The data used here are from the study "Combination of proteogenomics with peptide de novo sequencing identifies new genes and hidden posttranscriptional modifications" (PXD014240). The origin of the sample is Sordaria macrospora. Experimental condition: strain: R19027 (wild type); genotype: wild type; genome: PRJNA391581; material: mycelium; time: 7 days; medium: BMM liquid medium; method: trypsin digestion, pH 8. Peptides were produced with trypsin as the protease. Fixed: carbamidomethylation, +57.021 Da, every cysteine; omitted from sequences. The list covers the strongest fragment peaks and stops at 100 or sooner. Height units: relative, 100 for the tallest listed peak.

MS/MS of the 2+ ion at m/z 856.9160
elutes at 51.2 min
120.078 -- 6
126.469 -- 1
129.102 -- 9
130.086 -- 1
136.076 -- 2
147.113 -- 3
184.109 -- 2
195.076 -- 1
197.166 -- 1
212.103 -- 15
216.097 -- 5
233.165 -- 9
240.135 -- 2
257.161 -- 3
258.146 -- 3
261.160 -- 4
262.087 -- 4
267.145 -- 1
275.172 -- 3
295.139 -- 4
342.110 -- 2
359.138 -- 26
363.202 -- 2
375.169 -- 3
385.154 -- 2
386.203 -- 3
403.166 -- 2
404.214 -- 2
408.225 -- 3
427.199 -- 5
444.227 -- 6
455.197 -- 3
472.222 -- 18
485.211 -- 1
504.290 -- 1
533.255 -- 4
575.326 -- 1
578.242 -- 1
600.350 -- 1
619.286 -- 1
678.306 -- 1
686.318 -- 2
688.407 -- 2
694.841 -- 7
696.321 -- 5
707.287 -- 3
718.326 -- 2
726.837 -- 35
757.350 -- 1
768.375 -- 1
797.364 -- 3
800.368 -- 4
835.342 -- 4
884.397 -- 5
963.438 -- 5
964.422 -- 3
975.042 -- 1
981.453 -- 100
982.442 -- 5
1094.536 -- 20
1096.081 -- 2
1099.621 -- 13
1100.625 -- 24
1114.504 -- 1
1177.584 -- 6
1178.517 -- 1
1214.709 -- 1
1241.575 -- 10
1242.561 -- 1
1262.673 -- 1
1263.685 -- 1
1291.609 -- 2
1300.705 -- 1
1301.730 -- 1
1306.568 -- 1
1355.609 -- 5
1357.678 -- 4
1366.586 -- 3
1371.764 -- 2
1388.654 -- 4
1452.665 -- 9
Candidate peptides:
#1 LFPNM[+15.9949]LPSTYEEQK [almost certain, 99%]
Modifications: oxidation on M5
Molecular formula: C77H117N17O25S
Theoretical neutral mass: 1711.8127 Da
Species: Sordaria macrospora
Neutral mass: 1711.817 Da
Residues the ladder does not order: none
Identified fragments:
ion	m/z
y(8)	981.453
y(12)++	726.837
PNM[+15.9949] internal	359.138
y(9)	1094.536
PNM[+15.9949]L internal	472.222
PN internal	212.103
y(10)	1241.575
a(2)	233.165
y(1)-H2O	129.102
y(12)	1452.665
y(12)-CH4SO++	694.841
imm(F)	120.078
y(7)	884.397
y(11)	1355.609
y(5)	696.321
y(8)-H2O	963.438
NM[+15.9949] internal	262.087
b(2)	261.160
y(4)	533.255
y(13)++	800.368
y(2)	275.172
y(2)-NH3	258.146
PSTYEE internal	707.287
NM[+15.9949]L internal	375.169
y(6)	797.364
y(1)	147.113
y(3)-H2O	386.203
y(2)-H2O	257.161
y(8)-NH3	964.422
y(12)-NH3++	718.326
y(3)	404.214
PN-CO internal	184.109
imm(Y)	136.076
b(11)-H2O	1291.609
b(5)	619.286
PSTYE internal	578.242
y(13)-CH4SO++	768.375
y(1)-NH3	130.086
y(11)++	678.306